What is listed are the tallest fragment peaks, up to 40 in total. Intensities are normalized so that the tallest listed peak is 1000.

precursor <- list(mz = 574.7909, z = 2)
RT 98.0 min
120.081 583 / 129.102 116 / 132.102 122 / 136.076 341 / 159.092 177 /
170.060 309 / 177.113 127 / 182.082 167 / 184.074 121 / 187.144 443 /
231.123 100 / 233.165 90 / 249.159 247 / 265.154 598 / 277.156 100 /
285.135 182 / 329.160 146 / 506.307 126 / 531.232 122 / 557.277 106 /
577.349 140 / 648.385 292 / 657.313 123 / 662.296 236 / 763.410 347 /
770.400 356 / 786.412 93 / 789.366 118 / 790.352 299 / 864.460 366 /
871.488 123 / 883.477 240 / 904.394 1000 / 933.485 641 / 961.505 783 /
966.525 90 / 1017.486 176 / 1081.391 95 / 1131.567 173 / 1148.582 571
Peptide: FHTEFQNLL (confidence 99%)
Monoisotopic mass: 1147.5662 Da
Matched intensity: 37%
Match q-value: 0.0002
Protein match: Cullin-1 (CUL1, Q13616)
Order not fixed by the main ion series: F1-H2, E4-F5
Annotation:
904.394 → b7
120.081 → imm F
1148.582 → precursor
864.460 → y7
763.410 → y6
790.352 → b6
662.296 → b5
285.135 → b2
1017.486 → b8
132.102 → y1

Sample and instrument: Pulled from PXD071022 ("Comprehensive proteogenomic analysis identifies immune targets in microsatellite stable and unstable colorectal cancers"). The sample comes from Homo sapiens. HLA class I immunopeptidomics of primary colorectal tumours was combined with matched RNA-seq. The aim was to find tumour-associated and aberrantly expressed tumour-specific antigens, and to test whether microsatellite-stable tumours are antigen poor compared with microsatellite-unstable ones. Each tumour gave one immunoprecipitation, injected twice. Experimental condition: material: primary tumor tissue (colon); clinical group: colorectal adenocarcinoma; extract: HLA class I peptides (W6/32 immunoprecipitation). Protease: none. The instrument was Orbitrap Ascend.